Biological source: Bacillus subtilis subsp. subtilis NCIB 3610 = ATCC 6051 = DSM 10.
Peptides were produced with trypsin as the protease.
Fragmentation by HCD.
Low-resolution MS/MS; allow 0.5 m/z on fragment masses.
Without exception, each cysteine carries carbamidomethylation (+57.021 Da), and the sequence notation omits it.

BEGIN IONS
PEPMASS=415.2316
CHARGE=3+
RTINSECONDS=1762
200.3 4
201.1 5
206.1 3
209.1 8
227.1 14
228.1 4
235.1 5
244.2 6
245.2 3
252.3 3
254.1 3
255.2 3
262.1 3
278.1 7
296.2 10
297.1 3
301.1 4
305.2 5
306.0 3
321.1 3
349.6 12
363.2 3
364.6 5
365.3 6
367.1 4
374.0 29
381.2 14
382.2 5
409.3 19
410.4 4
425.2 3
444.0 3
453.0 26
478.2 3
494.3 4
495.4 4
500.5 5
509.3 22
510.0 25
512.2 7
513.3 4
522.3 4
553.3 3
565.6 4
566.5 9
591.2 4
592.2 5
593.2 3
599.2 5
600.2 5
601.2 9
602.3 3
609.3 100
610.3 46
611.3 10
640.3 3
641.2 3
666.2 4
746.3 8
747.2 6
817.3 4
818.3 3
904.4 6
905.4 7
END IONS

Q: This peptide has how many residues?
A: Length: 11 residues.

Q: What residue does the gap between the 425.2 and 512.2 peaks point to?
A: The residue mass of serine (S) is 87.0, which matches the gap of 87.0.

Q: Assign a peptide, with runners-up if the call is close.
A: LLLSAHPSYSR
Confidence: 99%

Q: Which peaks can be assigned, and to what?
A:
* 609.3 = y5
* 610.3 = y5 isotope
* 374.0 = y6++
* 453.0 = y8++
* 509.3 = y9++
* 227.1 = b2
* 296.2 = y5-H2O++ or y8-H2O+++
* 209.1 = b2-H2O
* 746.3 = y6
* 512.2 = y4
* 904.4 = y8
* 305.2 = y5++
* 817.3 = y7
* 262.1 = y2
* 425.2 = y3
* 818.3 = y7 isotope